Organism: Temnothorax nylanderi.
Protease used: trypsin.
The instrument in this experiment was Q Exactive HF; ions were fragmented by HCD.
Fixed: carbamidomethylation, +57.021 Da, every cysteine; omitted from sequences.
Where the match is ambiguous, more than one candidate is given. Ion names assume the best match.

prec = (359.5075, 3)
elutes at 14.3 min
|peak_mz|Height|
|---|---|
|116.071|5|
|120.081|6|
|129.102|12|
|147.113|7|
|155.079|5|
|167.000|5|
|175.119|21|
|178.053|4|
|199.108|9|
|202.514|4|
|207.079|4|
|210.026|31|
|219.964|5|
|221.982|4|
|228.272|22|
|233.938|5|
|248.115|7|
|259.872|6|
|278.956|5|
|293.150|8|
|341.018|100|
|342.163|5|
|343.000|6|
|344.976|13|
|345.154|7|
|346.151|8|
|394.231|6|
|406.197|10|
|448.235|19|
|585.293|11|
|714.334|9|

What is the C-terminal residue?
Arginine [R].

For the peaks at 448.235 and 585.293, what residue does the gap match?
The difference is 137.058, which corresponds to histidine (H), residue mass 137.059.

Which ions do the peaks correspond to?
- 175.12: y1
- 448.24: y3
- 585.29: y4
- 293.15: y4^2+
- 714.33: y5
- 406.20: y6^2+
- 248.12: b3-18

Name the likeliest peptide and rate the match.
{"GAHPEHCIR": "almost certain, 99%"}

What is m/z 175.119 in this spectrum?
Ion: y1. m/z: 175.119. Corresponds to the last residue (R), charge 1+.

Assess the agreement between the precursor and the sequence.
The m/z should be 359.5067 in theory, so the error is +2.3 ppm.

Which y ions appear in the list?
y1, y3, y4, y5 and y6.

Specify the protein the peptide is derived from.
N-acetylglucosamine-6-phosphate deacetylase (LOC112463165, A0A6J1QWV3, Temnothorax curvispinosus), residues 150 to 158.